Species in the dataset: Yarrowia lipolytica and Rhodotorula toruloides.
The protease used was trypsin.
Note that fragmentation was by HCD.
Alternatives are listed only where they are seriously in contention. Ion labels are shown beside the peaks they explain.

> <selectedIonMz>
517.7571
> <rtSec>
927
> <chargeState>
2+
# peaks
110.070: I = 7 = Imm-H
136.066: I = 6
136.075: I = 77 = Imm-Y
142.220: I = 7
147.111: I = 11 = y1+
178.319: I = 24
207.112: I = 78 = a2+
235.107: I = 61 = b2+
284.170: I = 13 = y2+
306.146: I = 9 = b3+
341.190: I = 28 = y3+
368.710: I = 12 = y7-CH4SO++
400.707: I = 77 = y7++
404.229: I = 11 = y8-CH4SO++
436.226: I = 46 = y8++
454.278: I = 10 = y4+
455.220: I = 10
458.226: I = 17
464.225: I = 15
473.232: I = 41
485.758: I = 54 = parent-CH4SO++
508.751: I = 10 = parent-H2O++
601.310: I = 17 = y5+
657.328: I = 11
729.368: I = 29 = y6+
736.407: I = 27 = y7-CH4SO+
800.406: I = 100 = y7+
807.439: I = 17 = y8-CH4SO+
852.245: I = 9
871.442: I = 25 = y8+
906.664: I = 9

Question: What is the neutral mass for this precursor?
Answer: The expression (m/z − 1.00728) × 2 evaluates to 1033.500 Da.

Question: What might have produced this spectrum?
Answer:
#1 YAAQM(+15.99)IGHK: high